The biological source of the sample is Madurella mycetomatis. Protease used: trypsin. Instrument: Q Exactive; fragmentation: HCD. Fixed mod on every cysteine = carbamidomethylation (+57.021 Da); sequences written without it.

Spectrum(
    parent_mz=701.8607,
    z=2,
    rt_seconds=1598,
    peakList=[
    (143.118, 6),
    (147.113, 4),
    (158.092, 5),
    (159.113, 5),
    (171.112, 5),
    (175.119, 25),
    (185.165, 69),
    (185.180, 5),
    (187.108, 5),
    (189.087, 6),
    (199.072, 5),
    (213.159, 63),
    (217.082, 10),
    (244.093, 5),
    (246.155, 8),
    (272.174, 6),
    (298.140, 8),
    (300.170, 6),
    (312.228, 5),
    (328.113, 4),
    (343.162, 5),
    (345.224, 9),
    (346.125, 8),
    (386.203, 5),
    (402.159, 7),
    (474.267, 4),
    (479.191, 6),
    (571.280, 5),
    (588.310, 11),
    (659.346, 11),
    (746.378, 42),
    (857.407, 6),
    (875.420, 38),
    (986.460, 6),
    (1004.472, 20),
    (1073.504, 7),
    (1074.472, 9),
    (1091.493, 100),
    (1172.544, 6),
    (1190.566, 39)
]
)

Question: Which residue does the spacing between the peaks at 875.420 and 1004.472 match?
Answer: The gap comes to 129.052. The residue that fits is glutamate (E), residue mass 129.043.

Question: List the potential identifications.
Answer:
#1 VLVSEESANEVAR | firm, 99%

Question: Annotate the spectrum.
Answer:
- 143.118: VA-CO internal
- 158.092: y1-NH3
- 159.113: VS-CO internal
- 171.112: VA internal
- 175.119: y1
- 185.165: a2
- 187.108: VS internal
- 189.087: SE-CO internal
- 199.072: SE-H2O internal
- 213.159: b2
- 217.082: SE internal
- 244.093: NE internal
- 246.155: y2
- 312.228: b3
- 328.113: SEE-H2O internal
- 343.162: NEV internal
- 345.224: y3
- 346.125: SEE internal
- 402.159: ESAN internal
- 474.267: y4
- 571.280: y5-NH3
- 588.310: y5
- 659.346: y6
- 746.378: y7
- 857.407: y8-H2O
- 875.420: y8
- 986.460: y9-H2O
- 1004.472: y9
- 1074.472: y10-NH3
- 1091.493: y10
- 1172.544: y11-H2O
- 1190.566: y11